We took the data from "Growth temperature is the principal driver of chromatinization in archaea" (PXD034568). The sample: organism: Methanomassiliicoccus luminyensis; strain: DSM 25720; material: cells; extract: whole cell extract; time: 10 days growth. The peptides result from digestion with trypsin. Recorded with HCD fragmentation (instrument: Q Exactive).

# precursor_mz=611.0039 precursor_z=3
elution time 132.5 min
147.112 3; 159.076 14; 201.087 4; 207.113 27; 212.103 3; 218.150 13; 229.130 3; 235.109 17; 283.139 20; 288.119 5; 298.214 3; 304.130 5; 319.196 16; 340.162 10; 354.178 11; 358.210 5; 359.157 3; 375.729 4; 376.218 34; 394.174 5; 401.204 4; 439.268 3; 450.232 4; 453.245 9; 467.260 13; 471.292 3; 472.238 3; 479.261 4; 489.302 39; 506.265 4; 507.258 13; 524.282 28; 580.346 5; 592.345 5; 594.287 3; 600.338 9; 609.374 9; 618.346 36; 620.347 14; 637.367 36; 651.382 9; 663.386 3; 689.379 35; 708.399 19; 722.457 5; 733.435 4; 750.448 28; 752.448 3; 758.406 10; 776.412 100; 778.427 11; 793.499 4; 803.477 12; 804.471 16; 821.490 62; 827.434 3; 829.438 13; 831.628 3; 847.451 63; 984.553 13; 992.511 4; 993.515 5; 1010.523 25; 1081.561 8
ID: LGPGQALLAYASAELGTAK
Certainty: 99%
Modified residues: none; Elemental formula: C82H135N21O26; Monoisotopic mass: 1829.9887 Da; Precursor mass error: +0.6 ppm; Matched intensity: 89%; Cleavages seen: 14 of 18; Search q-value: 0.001; From protein: DNA-directed RNA polymerase subunit Rpo3 (rpo3, R9T5Y4); Position in protein: 141-159; Order not fixed by the main ion series: L1-Q5
Annotation: 147.11 is y1 +K; 218.15 is y2 +A; 319.20 is y3 +T; 376.22 is y4 +G; 489.30 is y5 +L; 618.35 is y6 +E; 689.38 is y7 +A; 776.41 is y8 +S; 847.45 is y9 +A; 1010.52 is y10 +Y; 1081.56 is y11 +A; 453.25 is b5; 524.28 is b6 +A; 637.37 is b7 +L; 750.45 is b8 +L; 821.49 is b9 +A; 984.55 is b10 +Y; 358.21 is y4-H2O; 471.29 is y5-H2O; 600.34 is y6-H2O; 758.41 is y8-H2O; 829.44 is y9-H2O; 992.51 is y10-H2O; 506.27 is b6-H2O; 507.26 is b6-NH3; 620.35 is b7-NH3; 803.48 is b9-H2O; 804.47 is b9-NH3; 609.37 is a7; 722.46 is a8; 159.08 is internal AS; 201.09 is internal AE; 207.11 is internal AY-CO; 212.10 is internal GPG; 235.11 is internal AY; 283.14 is internal PGQ; 288.12 is internal SAE; 298.21 is internal ALL; 340.16 is internal GPGQ; 354.18 is internal PGQA; 359.16 is internal ASAE; 401.20 is internal SAEL; 467.26 is internal PGQAL; 580.35 is internal PGQALL; 993.52 is y10-H2O+i